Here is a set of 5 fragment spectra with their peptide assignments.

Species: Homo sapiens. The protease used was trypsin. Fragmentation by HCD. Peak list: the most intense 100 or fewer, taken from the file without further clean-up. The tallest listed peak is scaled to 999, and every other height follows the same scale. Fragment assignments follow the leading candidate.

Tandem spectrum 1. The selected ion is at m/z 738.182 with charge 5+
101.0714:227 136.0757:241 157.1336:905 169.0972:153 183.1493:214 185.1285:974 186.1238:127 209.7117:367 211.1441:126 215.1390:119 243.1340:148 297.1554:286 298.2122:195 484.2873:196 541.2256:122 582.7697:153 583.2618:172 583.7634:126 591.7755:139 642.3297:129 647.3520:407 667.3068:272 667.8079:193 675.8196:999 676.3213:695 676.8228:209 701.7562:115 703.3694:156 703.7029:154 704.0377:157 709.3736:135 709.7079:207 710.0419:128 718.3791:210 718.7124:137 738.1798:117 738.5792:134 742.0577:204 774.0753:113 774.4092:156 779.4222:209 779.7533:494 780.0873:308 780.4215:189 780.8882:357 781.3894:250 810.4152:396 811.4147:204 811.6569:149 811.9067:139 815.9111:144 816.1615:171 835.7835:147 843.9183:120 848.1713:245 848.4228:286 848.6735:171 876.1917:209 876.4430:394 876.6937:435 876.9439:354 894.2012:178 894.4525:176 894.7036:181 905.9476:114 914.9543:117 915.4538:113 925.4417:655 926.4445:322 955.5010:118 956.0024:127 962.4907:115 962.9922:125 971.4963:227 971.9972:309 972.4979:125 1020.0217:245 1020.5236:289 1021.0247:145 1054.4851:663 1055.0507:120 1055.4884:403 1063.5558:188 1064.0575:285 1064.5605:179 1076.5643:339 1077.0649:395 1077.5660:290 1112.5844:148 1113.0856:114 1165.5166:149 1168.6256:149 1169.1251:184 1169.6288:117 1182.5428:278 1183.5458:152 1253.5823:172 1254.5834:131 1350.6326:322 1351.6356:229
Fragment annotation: 484.2873 y4+ | 647.3520 y5+ +Y | 810.4152 y6+ +Y | 925.4417 y7+ +D | 1054.4851 y8+ +E | 1182.5428 y9+ +Q | 591.7755 y9++ | 1253.5823 y10+ +A | 1350.6326 y11+ +P | 675.8196 y11++ | 780.8882 y13++ +PL | 185.1285 b2+ +LA | 298.2122 b3+ +L | 1063.5558 b18++ | 709.3736 b18+++ | 1168.6256 b20++ +PL | 779.4222 b20+++ | 1165.5166 y9-NH3+ | 582.7697 y9-H2O++ | 583.2618 y9-NH3++ | 667.3068 y11-NH3++ | 1055.0507 b18-NH3++ | 157.1336 a2+ | 169.0972 internal PA | 183.1493 internal PL-CO | 211.1441 internal PL | 215.1390 internal LE-CO | 243.1340 internal LE | 297.1554 internal PAQ | 541.2256 internal PAQED | 101.0714 immonium Q | 136.0757 immonium Y | 583.7634 y9-NH3++ iso1 | 667.8079 y11-NH3++ iso1 | 676.3213 y11++ iso1 | 676.8228 y11++ iso2 | 709.7079 b18+++ iso1 | 710.0419 b18+++ iso2 | 779.7533 b20+++ iso1 | 780.0873 b20+++ iso2 | 780.4215 b20+++ iso3 | 781.3894 y13++ iso1 | 811.4147 y6+ iso1 | 926.4445 y7+ iso1 | 1055.4884 y8+ iso1 | 1064.0575 b18++ iso1 | 1064.5605 b18++ iso2 | 1169.1251 b20++ iso1 | 1169.6288 b20++ iso2 | 1183.5458 y9+ iso1 | 1254.5834 y10+ iso1 | 1351.6356 y11+ iso1
Plausible peptides:
1) LALEQQQWLHAHHPLHSVPLPAQEDYYSHLK with an M+1 precursor (confidence 0.90)
Bonds covered: 11 of 30; Protein match: Atrophin-1 (ATN1, P54259); Residues: 1153-1183

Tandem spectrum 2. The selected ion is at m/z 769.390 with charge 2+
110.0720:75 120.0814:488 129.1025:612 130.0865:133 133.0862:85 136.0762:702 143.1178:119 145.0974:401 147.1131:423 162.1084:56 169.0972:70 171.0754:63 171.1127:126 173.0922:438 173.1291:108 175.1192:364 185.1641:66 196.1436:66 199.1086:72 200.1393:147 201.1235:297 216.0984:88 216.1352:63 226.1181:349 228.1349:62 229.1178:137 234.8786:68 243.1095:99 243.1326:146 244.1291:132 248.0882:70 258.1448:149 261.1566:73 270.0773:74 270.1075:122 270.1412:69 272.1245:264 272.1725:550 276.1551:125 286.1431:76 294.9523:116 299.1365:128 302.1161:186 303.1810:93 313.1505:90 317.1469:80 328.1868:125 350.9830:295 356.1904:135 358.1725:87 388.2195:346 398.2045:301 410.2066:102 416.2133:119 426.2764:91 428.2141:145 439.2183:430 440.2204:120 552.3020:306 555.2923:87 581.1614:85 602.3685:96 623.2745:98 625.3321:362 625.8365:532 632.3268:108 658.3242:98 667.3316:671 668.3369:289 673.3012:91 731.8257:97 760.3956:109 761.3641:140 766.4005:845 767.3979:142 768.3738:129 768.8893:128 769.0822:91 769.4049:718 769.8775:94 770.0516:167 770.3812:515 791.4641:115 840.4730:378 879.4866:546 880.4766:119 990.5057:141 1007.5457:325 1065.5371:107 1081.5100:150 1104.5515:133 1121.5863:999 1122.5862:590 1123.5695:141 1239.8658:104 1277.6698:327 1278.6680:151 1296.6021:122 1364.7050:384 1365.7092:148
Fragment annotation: 147.1131 y1+ +K | 276.1551 y2+ +E | 439.2183 y3+ +Y | 552.3020 y4+ +I | 667.3316 y5+ +D | 766.4005 y6+ +V | 879.4866 y7+ +L | 1007.5457 y8+ +Q | 1121.5863 y9+ +N | 1277.6698 y11+ +GV | 1364.7050 y12+ +S | 173.0922 b2+ +TA | 317.1469 b4+ +SG | 416.2133 b5+ +V | 658.3242 b7+ +NQ | 129.1025 y1-H2O+ | 130.0865 y1-NH3+ | 258.1448 y2-H2O+ | 990.5057 y8-NH3+ | 1104.5515 y9-NH3+ | 299.1365 b4-H2O+ | 398.2045 b5-H2O+ | 145.0974 a2+ | 388.2195 a5+ | 760.3956 prec-NH3++ | 201.1235 internal DI-CO | 216.0984 internal ASG | 226.1181 internal SGV-H2O | 229.1178 internal DI | 243.1095 internal NQ | 244.1291 internal SGV | 328.1868 internal LVD | 356.1904 internal NQL | 358.1725 internal SGVN | 136.0762 immonium Y | 440.2204 y3+ iso1 | 668.3369 y5+ iso1 | 767.3979 y6+ iso1 | 1122.5862 y9+ iso1 | 1278.6680 y11+ iso1 | 1365.7092 y12+ iso1
Plausible peptides:
1) TASGVNQLVDIYEK with an M+1 precursor (confidence 0.90)
Bonds covered: 12 of 13; Protein match: Voltage-dependent calcium channel subunit alpha-2/delta-1 (CACNA2D1, P54289); Residues: 50-63

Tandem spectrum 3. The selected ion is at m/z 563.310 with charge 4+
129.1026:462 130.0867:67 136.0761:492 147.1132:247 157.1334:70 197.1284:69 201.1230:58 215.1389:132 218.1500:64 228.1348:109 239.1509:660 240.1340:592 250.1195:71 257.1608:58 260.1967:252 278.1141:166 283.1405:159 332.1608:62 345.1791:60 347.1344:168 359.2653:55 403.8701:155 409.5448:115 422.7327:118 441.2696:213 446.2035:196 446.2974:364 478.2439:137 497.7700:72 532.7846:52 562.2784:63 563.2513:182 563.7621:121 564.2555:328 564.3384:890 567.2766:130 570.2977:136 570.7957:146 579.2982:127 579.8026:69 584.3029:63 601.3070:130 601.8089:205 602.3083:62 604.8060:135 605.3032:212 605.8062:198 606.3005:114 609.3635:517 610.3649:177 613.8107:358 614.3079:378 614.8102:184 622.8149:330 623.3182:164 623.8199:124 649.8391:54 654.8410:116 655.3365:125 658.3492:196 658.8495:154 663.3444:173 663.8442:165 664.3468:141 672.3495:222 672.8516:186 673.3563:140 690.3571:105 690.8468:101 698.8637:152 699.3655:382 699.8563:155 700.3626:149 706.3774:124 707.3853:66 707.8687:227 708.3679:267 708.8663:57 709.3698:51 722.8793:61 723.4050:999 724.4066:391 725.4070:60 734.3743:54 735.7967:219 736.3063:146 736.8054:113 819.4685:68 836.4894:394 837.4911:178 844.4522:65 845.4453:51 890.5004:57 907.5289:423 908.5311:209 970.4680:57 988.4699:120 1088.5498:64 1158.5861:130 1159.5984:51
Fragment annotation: 147.1132 y1+ +K | 260.1967 y2+ +I | 359.2653 y3+ +V | 446.2974 y4+ +S | 609.3635 y5+ +Y | 723.4050 y6+ +N | 836.4894 y7+ +L | 907.5289 y8+ +A | 257.1608 b2+ +QK | 228.1348 b4++ +PT | 584.3029 b5+ +E | 497.7700 b9++ | 579.2982 b10++ +Y | 622.8149 b11++ +S | 672.3495 b12++ +V | 707.8687 b13++ +A | 129.1026 y1-H2O+ | 130.0867 y1-NH3+ | 215.1389 y4-NH3++ | 706.3774 y6-NH3+ | 819.4685 y7-NH3+ | 890.5004 y8-NH3+ | 239.1509 b2-H2O+ | 240.1340 b2-NH3+ | 567.2766 b5-NH3+ | 570.2977 b10-H2O++ | 570.7957 b10-NH3++ | 613.8107 b11-H2O++ | 614.3079 b11-NH3++ | 663.3444 b12-H2O++ | 698.8637 b13-H2O++ | 699.3655 b13-NH3++ | 250.1195 internal NY-CO | 278.1141 internal NY | 283.1405 internal PAN | 446.2035 internal PANY | 136.0761 immonium Y | 579.8026 b10++ iso1 | 610.3649 y5+ iso1 | 614.8102 b11-NH3++ iso1 | 623.3182 b11++ iso1 | 623.8199 b11++ iso2 | 663.8442 b12-H2O++ iso1 | 664.3468 b12-H2O++ iso2 | 672.8516 b12++ iso1 | 673.3563 b12++ iso2 | 707.3853 y6-NH3+ iso1 | 708.3679 b13++ iso1 | 708.8663 b13++ iso2 | 709.3698 b13++ iso3 | 724.4066 y6+ iso1 | 725.4070 y6+ iso2 | 837.4911 y7+ iso1 | 908.5311 y8+ iso1
Plausible peptides:
1) QKPTEKPANYSVALNYSVIK (confidence 0.99)
Bonds covered: 14 of 19; Protein match: Thyrotropin-releasing hormone receptor (TRHR, P34981); Residues: 339-358

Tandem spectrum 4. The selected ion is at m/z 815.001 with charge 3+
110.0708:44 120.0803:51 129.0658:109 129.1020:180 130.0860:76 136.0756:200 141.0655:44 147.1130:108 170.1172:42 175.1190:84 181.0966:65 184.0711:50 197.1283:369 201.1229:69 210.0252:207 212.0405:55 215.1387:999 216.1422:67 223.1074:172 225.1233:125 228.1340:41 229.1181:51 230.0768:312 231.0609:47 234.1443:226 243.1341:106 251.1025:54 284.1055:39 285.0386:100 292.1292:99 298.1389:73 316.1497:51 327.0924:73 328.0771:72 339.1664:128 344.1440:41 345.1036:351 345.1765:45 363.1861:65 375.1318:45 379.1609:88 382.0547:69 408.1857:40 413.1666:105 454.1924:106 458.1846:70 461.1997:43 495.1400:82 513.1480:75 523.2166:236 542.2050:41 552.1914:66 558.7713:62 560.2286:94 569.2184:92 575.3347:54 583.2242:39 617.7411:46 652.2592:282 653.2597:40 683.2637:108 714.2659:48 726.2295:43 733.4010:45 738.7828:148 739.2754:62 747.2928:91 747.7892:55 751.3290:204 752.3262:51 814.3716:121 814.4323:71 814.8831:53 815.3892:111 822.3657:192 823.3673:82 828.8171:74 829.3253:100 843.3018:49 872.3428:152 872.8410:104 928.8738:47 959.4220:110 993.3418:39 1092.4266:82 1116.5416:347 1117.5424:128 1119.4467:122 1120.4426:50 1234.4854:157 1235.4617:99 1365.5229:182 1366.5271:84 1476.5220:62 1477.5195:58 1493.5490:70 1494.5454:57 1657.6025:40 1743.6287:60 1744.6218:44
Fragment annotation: 147.1130 y1+ +K | 234.1443 y2+ +S | 363.1861 y3+ +E | 523.2166 y4+ +C(cam) | 652.2592 y5+ +E | 751.3290 y6+ +V | 822.3657 y7+ +A | 959.4220 y8+ +H | 1119.4467 y9+ +C(cam) | 560.2286 y9++ | 1234.4854 y10+ +D | 617.7411 y10++ | 1365.5229 y11+ +M | 683.2637 y11++ | 747.2928 y12++ +Q | 828.8171 y13++ +Y | 872.3428 y14++ +S | 928.8738 y15++ +L | 243.1341 b2+ +EI | 129.1020 y1-H2O+ | 130.0860 y1-NH3+ | 345.1765 y3-H2O+ | 738.7828 y12-NH3++ | 1092.4266 y18-NH3++ | 225.1233 b2-H2O+ | 339.1664 b3-H2O+ | 454.1924 b4-H2O+ | 569.2184 b5-H2O+ | 215.1387 a2+ | 201.1229 internal LS | 223.1074 internal SY-CO | 228.1340 internal IN | 229.1181 internal DL | 230.0768 internal ND | 231.0609 internal DD | 251.1025 internal SY | 292.1292 internal YQ | 298.1389 internal DLS-H2O | 316.1497 internal DLS | 344.1440 internal DDL | 345.1036 internal NDD | 375.1318 internal QMD | 379.1609 internal SYQ | 458.1846 internal INDD | 110.0708 immonium H | 136.0756 immonium Y | 216.1422 a2+ iso1 | 653.2597 y5+ iso1 | 747.7892 y12++ iso1 | 752.3262 y6+ iso1 | 823.3673 y7+ iso1 | 829.3253 y13++ iso1 | 872.8410 y14++ iso1 | 1120.4426 y9+ iso1 | 1366.5271 y11+ iso1
Plausible peptides:
1) EINDDLSYQMDC(cam)HAVEC(cam)ESK (confidence 0.99)
Bonds covered: 16 of 19; Protein match: PTB-containing, cubilin and LRP1-interacting protein (PID1, Q7Z2X4); Residues: 186-205

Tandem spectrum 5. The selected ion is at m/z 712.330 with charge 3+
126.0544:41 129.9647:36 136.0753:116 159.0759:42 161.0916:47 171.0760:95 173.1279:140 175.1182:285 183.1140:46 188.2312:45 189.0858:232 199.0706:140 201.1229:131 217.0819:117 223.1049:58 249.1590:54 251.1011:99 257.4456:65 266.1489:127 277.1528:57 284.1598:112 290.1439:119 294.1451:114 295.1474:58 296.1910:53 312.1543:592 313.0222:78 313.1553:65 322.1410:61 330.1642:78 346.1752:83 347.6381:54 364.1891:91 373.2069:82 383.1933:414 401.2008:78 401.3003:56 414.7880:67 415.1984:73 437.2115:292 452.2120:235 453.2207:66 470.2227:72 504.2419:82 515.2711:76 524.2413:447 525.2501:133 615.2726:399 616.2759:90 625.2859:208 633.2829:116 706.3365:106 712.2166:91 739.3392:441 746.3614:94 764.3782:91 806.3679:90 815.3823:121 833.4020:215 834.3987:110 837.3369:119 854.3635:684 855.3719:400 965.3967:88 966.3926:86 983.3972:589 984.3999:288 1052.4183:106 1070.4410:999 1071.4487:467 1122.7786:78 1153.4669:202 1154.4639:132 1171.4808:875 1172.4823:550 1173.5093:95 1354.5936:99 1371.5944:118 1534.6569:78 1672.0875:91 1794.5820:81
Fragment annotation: 175.1182 y1+ +R | 290.1439 y2+ +D | 437.2115 y3+ +F | 524.2413 y4+ +S | 625.2859 y5+ +T | 739.3392 y6+ +N | 854.3635 y7+ +D | 983.3972 y8+ +E | 1070.4410 y9+ +S | 1171.4808 y10+ +T | 1371.5944 y12+ +SL | 217.0819 b2+ +ES | 330.1642 b3+ +I | 401.2008 b4+ +A | 764.3782 b7+ +SYL | 837.3369 y7-NH3+ | 965.3967 y8-H2O+ | 1052.4183 y9-H2O+ | 1153.4669 y10-H2O+ | 199.0706 b2-H2O+ | 312.1543 b3-H2O+ | 383.1933 b4-H2O+ | 470.2227 b5-H2O+ | 633.2829 b6-H2O+ | 746.3614 b7-H2O+ | 833.4020 b8-H2O+ | 189.0858 a2+ | 373.2069 a4+ | 159.0759 internal AS | 173.1279 internal SI-CO | 201.1229 internal SI | 223.1049 internal SY-CO | 249.1590 internal YL-CO | 251.1011 internal SY | 277.1528 internal YL | 136.0753 immonium Y | 313.1553 b3-H2O+ iso1 | 834.3987 b8-H2O+ iso1 | 855.3719 y7+ iso1 | 966.3926 y8-H2O+ iso1 | 984.3999 y8+ iso1 | 1071.4487 y9+ iso1 | 1154.4639 y10-H2O+ iso1 | 1172.4823 y10+ iso1
Plausible peptides:
1) ESIASYLSLTSEDNTSFDR (confidence 0.99)
Bonds covered: 14 of 18; Protein match: Src-like-adapter (SLA, Q13239); Residues: 231-249